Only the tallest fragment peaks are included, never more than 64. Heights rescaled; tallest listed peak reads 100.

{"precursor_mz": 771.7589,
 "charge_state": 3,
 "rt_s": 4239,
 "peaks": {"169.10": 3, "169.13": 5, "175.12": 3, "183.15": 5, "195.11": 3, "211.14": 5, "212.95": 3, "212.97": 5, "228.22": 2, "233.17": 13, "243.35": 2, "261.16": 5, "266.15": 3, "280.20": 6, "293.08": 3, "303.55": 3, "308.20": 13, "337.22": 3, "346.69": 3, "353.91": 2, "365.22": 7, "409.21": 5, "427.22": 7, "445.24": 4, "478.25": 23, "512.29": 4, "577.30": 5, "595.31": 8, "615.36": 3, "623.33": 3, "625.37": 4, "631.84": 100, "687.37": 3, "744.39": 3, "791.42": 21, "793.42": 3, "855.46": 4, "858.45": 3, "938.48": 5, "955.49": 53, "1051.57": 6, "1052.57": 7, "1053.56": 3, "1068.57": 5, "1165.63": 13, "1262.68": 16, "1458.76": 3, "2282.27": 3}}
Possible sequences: {"FIPLSEPAPVPPIPNEQQLAR": "99%"}
Mods: none
Formula: C107H169N27O30
Calculated monoisotopic mass: 2312.2529 Da
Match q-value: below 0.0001
Organism: Bos taurus
Precursor neutral mass: 2312.255 Da
Residues whose order the peaks leave open: F1-I2, P3-E6, P7-A8, P9-V10, Q17-A20
Ion assignments: 169.10 PA internal, 175.12 y1, 183.15 IP-CO internal, 195.11 PP internal, 211.14 IP internal, 233.17 a2, 261.16 b2, 266.15 PAP internal, 308.20 PPI internal, 365.22 PAPV internal, 427.22 PLSE internal, 478.25 y8^2, 595.31 PLSEPA internal, 615.36 y5, 623.33 y11-NH3^2, 631.84 y11^2, 687.37 b6, 744.39 y6, 855.46 b8, 858.45 y7, 938.48 y8-NH3, 955.49 y8, 1051.57 b10, 1052.57 b10 isotope, 1068.57 y9, 1165.63 y10, 1262.68 y11

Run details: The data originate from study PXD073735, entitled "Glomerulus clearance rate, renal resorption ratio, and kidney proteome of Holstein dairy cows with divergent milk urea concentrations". This sample is of Bos taurus origin. Recorded for this sample: strain: German Holstein; material: kidney cortex and medulla; medium: total mixed ration, 15% crude protein. The protease here was trypsin. Which instrument? Q Exactive HF.